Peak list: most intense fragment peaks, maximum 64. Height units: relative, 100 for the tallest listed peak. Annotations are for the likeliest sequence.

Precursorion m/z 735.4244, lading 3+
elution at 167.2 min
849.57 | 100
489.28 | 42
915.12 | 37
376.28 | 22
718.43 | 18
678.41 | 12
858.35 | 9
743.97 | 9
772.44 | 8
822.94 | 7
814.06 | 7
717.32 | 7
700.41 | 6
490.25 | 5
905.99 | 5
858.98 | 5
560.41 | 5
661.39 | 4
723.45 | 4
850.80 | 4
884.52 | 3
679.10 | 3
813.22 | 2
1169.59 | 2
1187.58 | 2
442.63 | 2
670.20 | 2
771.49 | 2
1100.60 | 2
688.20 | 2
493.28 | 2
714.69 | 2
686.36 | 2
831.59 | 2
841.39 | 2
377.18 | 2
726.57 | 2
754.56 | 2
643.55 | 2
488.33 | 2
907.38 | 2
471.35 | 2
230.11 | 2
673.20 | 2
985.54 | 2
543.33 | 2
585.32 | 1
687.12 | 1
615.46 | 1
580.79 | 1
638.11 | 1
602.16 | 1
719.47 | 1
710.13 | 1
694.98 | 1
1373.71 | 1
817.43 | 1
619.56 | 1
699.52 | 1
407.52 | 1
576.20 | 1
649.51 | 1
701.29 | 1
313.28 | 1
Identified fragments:
- y1, 376.28
- y1 iso1, 377.18
- y2, 489.28
- y2 iso1, 490.25
- y3, 560.41
- y4, 661.39
- b10-H2O^2, 678.41
- y5-H2O, 700.41
- y5-H2O iso1, 701.29
- y11^2, 717.32
- y5, 718.43
- y5 iso1, 719.47
- b11^2, 743.97
- b5, 771.49
- b12^2, 772.44
- b13-H2O^2, 814.06
- b14-H2O^2, 849.57
- b14^2, 858.35
- b6, 884.52
- b15-H2O^2, 905.99
- b15^2, 915.12
- b8, 1100.60
- b9-H2O, 1169.59
- b9, 1187.58
- b10, 1373.71
Sequences that fit:
1. [TMT6plex]-AEIEVLTDSWLGTALK[TMT6plex] | 0.99
Mods: a TMT 6/10/11-plex tag on the N-terminus and a TMT 6/10/11-plex tag on K16
Matched intensity: 80%

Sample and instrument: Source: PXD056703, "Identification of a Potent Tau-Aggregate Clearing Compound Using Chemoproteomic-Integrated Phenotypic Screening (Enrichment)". The sample is from Homo sapiens. The sample: strain: SH-SY5Y; material: cell lysate; extract: streptavidin enrichment of probe-labelled proteins. The protease used was trypsin. Spectra were recorded on Orbitrap Fusion Lumos using CID fragmentation. Expect fragment mass errors of up to 0.5 m/z.